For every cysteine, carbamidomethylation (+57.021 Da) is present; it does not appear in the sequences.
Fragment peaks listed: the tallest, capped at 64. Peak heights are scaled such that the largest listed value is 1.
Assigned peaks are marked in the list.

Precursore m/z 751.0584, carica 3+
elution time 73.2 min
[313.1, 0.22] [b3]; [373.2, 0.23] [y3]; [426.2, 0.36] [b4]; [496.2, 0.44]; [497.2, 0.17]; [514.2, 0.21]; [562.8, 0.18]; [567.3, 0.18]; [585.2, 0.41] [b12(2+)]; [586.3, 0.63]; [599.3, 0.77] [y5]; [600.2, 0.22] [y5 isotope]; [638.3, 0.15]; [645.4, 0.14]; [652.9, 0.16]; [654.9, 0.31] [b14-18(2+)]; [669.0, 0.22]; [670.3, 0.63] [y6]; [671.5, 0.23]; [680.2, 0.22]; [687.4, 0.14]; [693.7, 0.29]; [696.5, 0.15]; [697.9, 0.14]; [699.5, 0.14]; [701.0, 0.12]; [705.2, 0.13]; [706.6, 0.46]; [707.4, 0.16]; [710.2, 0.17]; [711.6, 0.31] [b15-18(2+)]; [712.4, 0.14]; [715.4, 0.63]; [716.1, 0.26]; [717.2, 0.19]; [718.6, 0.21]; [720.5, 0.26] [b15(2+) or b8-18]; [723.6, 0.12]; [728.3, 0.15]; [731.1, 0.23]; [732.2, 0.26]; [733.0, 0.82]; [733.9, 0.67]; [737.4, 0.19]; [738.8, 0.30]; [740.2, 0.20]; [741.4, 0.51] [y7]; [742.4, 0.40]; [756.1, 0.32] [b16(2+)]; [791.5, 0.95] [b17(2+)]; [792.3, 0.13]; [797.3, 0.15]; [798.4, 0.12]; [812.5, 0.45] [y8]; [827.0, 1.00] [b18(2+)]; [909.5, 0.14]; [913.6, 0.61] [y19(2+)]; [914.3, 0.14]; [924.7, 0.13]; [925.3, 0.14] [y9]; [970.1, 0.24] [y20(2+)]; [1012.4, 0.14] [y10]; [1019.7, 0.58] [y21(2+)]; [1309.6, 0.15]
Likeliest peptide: NVVLPTGGDAMIASLAAAPEPEK
Probability correct: 65%
Lower-ranked matches: NVVLPTGGDAMIASIAAAPEPEK (confidence 30%)
Leucine and isoleucine cannot be told apart here.
Precursor neutral mass: 2250.153 Da

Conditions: Only two runs are present: one labelled as a control and one labelled 'PDSSalt', probably a salt treatment or a different sample type. The enzyme used for digestion was trypsin. Fragmentation type: CID. The fragment scans are low resolution (about ±0.5 m/z).